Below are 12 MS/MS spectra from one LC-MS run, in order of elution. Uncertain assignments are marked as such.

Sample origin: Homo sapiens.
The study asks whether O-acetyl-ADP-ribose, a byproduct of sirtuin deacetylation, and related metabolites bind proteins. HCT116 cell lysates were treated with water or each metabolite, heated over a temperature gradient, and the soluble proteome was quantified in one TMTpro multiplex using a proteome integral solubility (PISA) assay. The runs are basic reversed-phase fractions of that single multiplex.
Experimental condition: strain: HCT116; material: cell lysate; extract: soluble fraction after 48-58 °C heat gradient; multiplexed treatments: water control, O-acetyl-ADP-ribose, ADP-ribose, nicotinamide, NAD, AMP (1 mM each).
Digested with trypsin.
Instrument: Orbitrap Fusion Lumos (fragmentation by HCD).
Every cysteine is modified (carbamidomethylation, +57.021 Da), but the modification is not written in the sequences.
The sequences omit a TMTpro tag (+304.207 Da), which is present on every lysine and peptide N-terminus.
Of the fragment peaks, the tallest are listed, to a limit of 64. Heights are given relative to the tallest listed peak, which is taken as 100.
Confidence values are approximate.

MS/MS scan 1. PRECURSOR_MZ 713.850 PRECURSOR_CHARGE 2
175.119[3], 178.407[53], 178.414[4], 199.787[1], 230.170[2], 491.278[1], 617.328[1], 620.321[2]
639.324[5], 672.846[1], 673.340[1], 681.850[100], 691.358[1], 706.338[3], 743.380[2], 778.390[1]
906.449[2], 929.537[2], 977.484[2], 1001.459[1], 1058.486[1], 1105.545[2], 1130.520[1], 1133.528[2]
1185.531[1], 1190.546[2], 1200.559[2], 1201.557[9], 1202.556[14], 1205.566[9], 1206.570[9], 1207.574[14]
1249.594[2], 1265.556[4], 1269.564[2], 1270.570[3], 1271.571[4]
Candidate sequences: {"GEEASQAQM(ox)R": "90%"}
Modified residues: oxidation on M9
Theoretical neutral mass: 1425.6843 Da
Order taken from the database: G1-E2
Assignments:
- 681.85: prec-CH4SO^2
- 175.12: y(1)
- 743.38: y(7)-CH4SO
- 906.45: b(6)
- 977.48: b(7)
- 620.32: b(3)
- 1105.55: b(8)
- 691.36: b(4)
- 491.28: b(2)
- 778.39: b(5)
- 1001.46: y(9)-CH4SO

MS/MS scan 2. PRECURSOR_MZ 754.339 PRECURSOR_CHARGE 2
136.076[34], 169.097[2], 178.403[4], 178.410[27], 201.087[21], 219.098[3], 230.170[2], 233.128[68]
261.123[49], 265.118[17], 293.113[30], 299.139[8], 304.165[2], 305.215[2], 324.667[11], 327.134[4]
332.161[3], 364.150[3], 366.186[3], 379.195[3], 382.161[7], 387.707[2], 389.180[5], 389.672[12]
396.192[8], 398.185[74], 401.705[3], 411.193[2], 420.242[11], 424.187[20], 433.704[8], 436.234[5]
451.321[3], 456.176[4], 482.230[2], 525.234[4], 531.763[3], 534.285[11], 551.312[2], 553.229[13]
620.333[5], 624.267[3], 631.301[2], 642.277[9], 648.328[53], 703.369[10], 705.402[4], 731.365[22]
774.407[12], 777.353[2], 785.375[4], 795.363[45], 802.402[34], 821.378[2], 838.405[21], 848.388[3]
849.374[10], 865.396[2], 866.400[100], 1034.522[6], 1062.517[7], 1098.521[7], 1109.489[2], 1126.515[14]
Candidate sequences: {"DNNM(ox)APYYEA": "99%"}
Modified residues: oxidation on M4
Theoretical neutral mass: 1506.6622 Da
Order taken from the database: P6-Y7, E9-A10
Assignments:
- 866.40: b(5)
- 648.33: b(3)
- 795.36: b(4)
- 802.40: b(5)-CH4SO
- 136.08: imm Y
- 731.37: b(4)-CH4SO
- 838.41: a(5)
- 201.09: y(2)-H2O
- 424.19: int. PYY
- 1126.52: b(7)
- 553.23: int. PYYE
- 534.29: b(2)
- 420.24: b(1)
- 849.37: b(5)-NH3
- 642.28: y(5)
- 382.16: y(3)
- 1098.52: a(7)
- 1062.52: b(7)-CH4SO
- 620.33: a(3)
- 456.18: int. YYE
- 848.39: b(5)-H2O
- 364.15: y(3)-H2O
- 332.16: int. APY
- 219.10: y(2)
- 624.27: y(5)-H2O
- 305.22: whole tag
- 631.30: b(3)-NH3
- 1109.49: b(7)-NH3
- 777.35: b(4)-H2O

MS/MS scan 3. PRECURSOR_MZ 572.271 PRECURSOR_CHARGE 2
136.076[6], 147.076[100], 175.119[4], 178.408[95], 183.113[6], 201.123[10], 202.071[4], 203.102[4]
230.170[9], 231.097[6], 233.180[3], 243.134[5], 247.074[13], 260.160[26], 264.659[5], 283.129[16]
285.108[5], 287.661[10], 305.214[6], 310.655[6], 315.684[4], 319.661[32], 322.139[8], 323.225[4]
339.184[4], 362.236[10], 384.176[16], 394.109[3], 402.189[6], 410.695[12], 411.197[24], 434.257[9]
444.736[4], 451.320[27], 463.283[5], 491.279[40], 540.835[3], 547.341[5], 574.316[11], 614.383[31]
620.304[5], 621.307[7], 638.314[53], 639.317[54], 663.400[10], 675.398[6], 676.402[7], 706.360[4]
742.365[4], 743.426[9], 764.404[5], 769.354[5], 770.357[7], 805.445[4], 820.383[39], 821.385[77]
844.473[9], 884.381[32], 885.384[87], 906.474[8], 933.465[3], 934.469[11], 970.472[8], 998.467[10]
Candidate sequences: {"GEM(ox)MDLQ": "99%"}
Modified residues: oxidation on M3
Theoretical neutral mass: 1142.5272 Da
Order taken from the database: none
Assignments:
- 147.08: y(1)
- 638.31: b(3)
- 491.28: b(2)
- 820.38: b(5)-CH4SO
- 884.38: b(5)
- 260.16: y(2)
- 574.32: b(3)-CH4SO
- 362.24: b(1)
- 305.21: whole tag
- 243.13: y(2)-NH3
- 463.28: a(2)
- 769.35: b(4)
- 620.30: b(3)-H2O
- 933.47: b(6)-CH4SO
- 394.11: int. M(ox)MD

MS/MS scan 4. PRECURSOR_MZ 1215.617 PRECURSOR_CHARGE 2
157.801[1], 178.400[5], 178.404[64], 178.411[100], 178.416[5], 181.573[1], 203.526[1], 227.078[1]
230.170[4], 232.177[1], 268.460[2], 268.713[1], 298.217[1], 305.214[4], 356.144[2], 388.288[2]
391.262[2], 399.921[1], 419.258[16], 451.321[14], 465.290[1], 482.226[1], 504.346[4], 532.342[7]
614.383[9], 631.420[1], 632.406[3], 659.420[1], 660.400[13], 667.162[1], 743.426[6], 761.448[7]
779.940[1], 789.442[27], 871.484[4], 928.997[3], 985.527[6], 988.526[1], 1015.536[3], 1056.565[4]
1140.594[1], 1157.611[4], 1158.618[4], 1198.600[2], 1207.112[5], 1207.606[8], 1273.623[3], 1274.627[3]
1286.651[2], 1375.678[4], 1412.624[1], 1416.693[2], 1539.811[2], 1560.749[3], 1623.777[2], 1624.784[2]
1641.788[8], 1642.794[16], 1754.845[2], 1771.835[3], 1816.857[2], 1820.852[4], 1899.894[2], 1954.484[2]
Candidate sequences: {"NIQEPEEETANQEYK": "99%"}
Modified residues: only the fixed ones
Theoretical neutral mass: 2429.2207 Da
Order taken from the database: P5-E6
Assignments:
- 789.44: b(4)
- 419.26: b(1)
- 451.32: y(1)
- 660.40: b(3)
- 614.38: y(2)
- 1207.61: prec-NH3^2+i
- 1641.79: y(11)
- 532.34: b(2)
- 761.45: a(4)
- 743.43: y(3)
- 985.53: y(5)
- 1207.11: prec-NH3^2
- 1158.62: y(7)+i
- 504.35: a(2)
- 1056.57: y(6)
- 871.48: y(4)
- 305.21: whole tag
- 1157.61: y(7)
- 1274.63: b(8)+i
- 1273.62: b(8)
- 1015.54: b(6)
- 632.41: a(3)
- 1624.78: y(11)-H2O+i
- 391.26: a(1)
- 1816.86: b(13)
- 356.14: int. EPE
- 1286.65: y(8)
- 1623.78: y(11)-H2O
- 1140.59: y(7)-NH3

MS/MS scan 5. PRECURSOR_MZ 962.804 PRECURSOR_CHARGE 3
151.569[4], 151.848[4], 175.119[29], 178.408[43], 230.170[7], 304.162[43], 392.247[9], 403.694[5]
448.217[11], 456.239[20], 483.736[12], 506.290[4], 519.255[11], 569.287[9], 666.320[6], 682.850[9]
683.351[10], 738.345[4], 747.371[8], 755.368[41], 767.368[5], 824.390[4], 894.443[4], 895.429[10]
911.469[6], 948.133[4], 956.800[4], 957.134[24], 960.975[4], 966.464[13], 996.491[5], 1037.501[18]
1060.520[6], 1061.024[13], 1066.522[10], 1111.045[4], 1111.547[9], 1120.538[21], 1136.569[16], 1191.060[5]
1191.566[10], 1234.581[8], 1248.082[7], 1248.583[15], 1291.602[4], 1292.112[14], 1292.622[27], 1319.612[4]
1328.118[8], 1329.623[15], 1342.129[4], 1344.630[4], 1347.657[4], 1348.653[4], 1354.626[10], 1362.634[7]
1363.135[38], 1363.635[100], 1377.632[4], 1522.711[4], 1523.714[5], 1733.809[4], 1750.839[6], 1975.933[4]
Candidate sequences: {"SNCTGAAAVQEELNPERPPGAEER": "99%"}
Modified residues: only the fixed ones
Theoretical neutral mass: 2885.3898 Da
Order taken from the database: Q10-E11, L13-N14, P15-E16, P18-E22
Assignments:
- 304.16: y(2)
- 755.37: y(7)
- 175.12: y(1)
- 957.13: prec-NH3^3
- 1120.54: y(10)-NH3
- 456.24: y(8)^2
- 1037.50: b(8)
- 1136.57: b(9)
- 1248.58: y(23)^2+i
- 966.46: b(7)
- 1061.02: y(20)^2+i
- 683.35: y(12)^2+i
- 1191.57: y(22)^2+i
- 1066.52: b(17)^2
- 895.43: b(6)
- 682.85: y(12)^2
- 569.29: y(10)^2
- 1111.55: y(21)^2+i
- 392.25: b(1)
- 747.37: y(13)^2
- 1234.58: y(11)-NH3
- 1248.08: y(23)^2
- 911.47: y(8)
- 1060.52: y(20)^2
- 1750.84: y(15)
- 666.32: b(3)
- 1523.71: b(12)+i
- 1191.06: y(22)^2
- 996.49: y(18)^2
- 767.37: b(4)
- 738.35: y(7)-NH3
- 1111.05: y(21)^2
- 1733.81: y(15)-NH3
- 506.29: b(2)
- 956.80: prec-H2O^3
- 1348.65: y(12)-NH3+i
- 1522.71: b(12)
- 824.39: b(5)
- 960.98: y(17)^2
- 1975.93: b(16)
- 894.44: y(8)-NH3
- 1347.66: y(12)-NH3

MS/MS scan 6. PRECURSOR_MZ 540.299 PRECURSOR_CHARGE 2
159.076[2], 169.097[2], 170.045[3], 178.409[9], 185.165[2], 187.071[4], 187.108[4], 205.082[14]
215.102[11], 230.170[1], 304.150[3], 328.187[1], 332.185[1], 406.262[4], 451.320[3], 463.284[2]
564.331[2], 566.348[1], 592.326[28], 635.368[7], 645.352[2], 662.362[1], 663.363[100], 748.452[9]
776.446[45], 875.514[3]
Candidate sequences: {"TGEAIVDA": "99%"}
Modified residues: only the fixed ones
Theoretical neutral mass: 1078.5831 Da
Order taken from the database: D7-A8
Assignments:
- 663.36: b(4)
- 776.45: b(5)
- 592.33: b(3)
- 205.08: y(2)
- 215.10: int. VD
- 748.45: a(5)
- 635.37: a(4)
- 187.11: int. VD-CO
- 187.07: y(2)-H2O
- 406.26: b(1)
- 875.51: b(6)
- 304.15: y(3)
- 463.28: b(2)
- 564.33: a(3)
- 645.35: b(4)-H2O
- 328.19: int. IVD

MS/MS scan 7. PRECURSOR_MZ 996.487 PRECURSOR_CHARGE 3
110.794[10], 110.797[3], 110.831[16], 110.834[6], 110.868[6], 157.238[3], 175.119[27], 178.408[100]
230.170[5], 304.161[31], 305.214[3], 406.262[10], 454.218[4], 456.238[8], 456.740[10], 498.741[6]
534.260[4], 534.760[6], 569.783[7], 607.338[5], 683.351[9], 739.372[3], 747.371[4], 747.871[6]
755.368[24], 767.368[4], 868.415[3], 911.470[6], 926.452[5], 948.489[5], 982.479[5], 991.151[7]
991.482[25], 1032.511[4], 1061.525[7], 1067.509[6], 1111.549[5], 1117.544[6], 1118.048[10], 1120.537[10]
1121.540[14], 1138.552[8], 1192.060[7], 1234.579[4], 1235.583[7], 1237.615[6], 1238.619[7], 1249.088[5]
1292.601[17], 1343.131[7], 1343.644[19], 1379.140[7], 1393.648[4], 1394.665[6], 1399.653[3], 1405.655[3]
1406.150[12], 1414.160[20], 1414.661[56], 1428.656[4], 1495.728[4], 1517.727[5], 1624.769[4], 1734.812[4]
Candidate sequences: {"TSNCTGAAAVQEELNPERPPGAEER": "99%"}
Modified residues: only the fixed ones
Theoretical neutral mass: 2986.4375 Da
Order taken from the database: S2-N3, G6-A8, Q11-E12, E13-E17, P19-E23
Assignments:
- 304.16: y(2)
- 175.12: y(1)
- 755.37: y(7)
- 1121.54: b(9)-H2O+i
- 1120.54: b(9)-H2O
- 406.26: b(1)
- 456.24: y(8)^2
- 1138.55: b(9)
- 1238.62: b(10)+i
- 1067.51: b(8)
- 1237.62: b(10)
- 911.47: y(8)
- 747.87: y(13)^2+i
- 607.34: b(3)
- 767.37: b(4)
- 1234.58: y(11)-NH3
- 747.37: y(13)^2
- 305.21: whole tag
- 868.42: b(5)
- 739.37: a(4)

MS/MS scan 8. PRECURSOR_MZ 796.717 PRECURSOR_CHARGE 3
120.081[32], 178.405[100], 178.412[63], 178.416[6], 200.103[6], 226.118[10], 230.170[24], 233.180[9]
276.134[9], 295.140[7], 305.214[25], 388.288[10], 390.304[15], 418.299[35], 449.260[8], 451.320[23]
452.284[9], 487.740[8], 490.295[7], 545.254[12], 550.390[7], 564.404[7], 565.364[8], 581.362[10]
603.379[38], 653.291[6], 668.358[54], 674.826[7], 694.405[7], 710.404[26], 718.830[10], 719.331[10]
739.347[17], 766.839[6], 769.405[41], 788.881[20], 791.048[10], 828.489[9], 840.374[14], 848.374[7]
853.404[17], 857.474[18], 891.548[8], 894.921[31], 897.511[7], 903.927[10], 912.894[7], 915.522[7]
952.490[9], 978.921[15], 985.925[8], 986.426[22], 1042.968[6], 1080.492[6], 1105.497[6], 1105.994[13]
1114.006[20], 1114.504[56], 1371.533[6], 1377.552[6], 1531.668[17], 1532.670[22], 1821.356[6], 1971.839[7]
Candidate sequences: {"IYEFPETDDEEENK, carrying a sodium ion in place of a proton (+21.982 Da) at an undetermined site": "90%"}
Assignments:
- 418.30: b(1)
- 120.08: imm F
- 710.40: b(3)
- 305.21: whole tag
- 451.32: y(1)
- 1532.67: y(10)+i
- 857.47: b(4)
- 1531.67: y(10)
- 390.30: a(1)
- 545.25: y(6)^2
- 581.36: b(2)
- 791.05: prec-NH3^3
- 952.49: y(5)
- 985.93: y(13)^2
- 565.36: y(2)
- 694.41: y(3)
- 653.29: y(8)^2

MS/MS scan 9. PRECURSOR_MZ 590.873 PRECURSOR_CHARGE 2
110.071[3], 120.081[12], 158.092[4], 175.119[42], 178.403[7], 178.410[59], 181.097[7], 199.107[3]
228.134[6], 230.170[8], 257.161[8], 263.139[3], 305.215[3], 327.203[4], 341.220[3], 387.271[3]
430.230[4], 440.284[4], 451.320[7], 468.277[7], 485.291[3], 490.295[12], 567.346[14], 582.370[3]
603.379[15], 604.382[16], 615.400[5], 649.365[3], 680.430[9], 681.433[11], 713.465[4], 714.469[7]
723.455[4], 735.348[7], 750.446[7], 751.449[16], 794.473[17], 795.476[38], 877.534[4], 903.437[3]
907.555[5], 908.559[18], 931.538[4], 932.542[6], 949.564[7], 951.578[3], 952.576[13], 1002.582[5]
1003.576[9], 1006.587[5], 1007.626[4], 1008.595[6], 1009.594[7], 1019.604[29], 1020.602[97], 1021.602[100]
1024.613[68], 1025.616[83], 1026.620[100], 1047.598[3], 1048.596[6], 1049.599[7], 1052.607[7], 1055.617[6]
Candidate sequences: {"YVLNIVR": "70%"}
Assignments:
- 175.12: y(1)
- 794.47: b(4)
- 567.35: b(2)
- 680.43: b(3)
- 257.16: y(2)-NH3
- 468.28: b(1)
- 907.56: b(5)
- 713.47: y(6)
- 440.28: a(1)
- 158.09: y(1)-NH3
- 305.22: whole tag
- 387.27: y(3)

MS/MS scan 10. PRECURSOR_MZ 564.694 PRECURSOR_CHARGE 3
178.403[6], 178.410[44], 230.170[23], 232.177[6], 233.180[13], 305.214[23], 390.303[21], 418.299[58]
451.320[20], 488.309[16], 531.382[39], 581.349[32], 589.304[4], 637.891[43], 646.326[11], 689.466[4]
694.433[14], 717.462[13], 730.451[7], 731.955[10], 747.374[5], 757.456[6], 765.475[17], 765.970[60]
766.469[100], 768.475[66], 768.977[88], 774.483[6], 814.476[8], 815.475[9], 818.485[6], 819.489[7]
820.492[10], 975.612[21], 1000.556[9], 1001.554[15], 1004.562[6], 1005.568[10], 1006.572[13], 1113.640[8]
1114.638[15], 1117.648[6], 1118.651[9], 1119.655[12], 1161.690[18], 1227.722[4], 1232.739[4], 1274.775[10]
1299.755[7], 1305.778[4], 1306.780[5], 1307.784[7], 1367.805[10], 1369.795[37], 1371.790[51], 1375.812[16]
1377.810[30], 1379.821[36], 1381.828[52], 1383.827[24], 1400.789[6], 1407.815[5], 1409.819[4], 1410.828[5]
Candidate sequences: none found

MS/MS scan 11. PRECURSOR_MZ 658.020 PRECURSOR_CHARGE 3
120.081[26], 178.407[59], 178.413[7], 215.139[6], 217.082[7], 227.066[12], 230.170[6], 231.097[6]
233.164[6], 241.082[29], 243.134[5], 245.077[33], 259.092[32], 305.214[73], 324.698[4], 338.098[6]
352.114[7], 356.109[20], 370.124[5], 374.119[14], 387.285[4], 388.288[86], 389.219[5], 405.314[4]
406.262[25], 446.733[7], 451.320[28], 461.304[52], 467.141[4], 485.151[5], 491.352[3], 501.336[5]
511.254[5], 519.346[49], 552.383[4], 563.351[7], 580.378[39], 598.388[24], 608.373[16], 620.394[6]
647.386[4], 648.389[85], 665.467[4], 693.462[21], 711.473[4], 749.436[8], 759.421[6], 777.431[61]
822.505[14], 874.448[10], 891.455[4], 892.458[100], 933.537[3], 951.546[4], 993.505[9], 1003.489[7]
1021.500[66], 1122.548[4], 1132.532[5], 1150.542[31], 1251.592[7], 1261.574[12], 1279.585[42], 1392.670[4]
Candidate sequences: not identified

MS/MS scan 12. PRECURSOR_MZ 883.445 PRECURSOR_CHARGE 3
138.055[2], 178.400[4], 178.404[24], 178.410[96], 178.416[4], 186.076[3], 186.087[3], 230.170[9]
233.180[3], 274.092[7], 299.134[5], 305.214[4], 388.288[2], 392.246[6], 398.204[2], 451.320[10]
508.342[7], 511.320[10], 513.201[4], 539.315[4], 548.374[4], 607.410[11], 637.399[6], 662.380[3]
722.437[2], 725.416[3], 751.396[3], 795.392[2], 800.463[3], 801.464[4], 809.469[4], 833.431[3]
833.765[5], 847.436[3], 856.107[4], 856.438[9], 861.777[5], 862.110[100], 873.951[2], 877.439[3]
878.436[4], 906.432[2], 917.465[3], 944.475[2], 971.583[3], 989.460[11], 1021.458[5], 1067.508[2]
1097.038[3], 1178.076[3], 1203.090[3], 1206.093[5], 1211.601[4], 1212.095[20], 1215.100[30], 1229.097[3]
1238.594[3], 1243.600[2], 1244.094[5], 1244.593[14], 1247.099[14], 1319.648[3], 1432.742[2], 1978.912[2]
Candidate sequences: not identified